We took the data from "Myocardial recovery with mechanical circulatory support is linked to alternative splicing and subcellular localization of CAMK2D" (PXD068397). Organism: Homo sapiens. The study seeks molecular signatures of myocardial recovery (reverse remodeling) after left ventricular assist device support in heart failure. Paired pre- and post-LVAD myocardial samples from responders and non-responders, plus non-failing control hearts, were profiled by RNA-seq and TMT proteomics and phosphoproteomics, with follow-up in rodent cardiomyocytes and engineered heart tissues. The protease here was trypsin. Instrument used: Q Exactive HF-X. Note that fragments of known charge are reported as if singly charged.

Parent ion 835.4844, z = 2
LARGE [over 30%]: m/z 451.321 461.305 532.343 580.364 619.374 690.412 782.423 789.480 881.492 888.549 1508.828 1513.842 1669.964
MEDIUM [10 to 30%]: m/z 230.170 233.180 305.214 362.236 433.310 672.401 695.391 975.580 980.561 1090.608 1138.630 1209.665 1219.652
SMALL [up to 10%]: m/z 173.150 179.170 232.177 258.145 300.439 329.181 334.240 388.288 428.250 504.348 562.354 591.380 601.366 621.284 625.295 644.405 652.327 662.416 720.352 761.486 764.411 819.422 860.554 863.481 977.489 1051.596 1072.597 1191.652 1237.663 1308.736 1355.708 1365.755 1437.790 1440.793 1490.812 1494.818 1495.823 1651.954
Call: [+304.2071]-GVASAVVSDEK[+304.2071]
Certainty: near certain
Alternative assignments: -
Mods: a TMTpro tag on the N-terminus and a TMTpro tag on K11 | Chemical formula: C60[13C]14H126N14[15N]4O24 | Theoretical neutral mass: 1668.9543 Da | Intensity explained: 73% | Cleavages seen: 10 of 10 | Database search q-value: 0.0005 | Protein match: Titin (TTN, Q8WZ42) | Position in protein: 4238-4248 | Species: Homo sapiens | Measured neutral mass: 1668.954 Da | Order not shown by the fragments: none
Interpreted peaks: 1669.96 precursor; 789.48 b6; 690.41 b5; 580.36 y2; 782.42 y4; 888.55 b7; 461.31 b2; 881.49 y5; 532.34 b3; 619.37 b4; 451.32 y1; 362.24 b1; 1090.61 b9; 305.21 intact tag; 433.31 a2; 1209.67 y9; 980.56 y6; 1138.63 y8; 695.39 y3; 1219.65 b10; 672.40 b5-H2O; 975.58 b8; 1051.60 y7; 761.49 a6; 562.35 y2-H2O; 662.42 a5; 601.37 b4-H2O; 591.38 a4; 1308.74 y10; 329.18 internal-VASA; 258.15 internal-VAS; 860.55 a7; 504.35 a3; 1191.65 y9-H2O; 1072.60 b9-H2O; 334.24 a1; 764.41 y4-H2O; 863.48 y5-H2O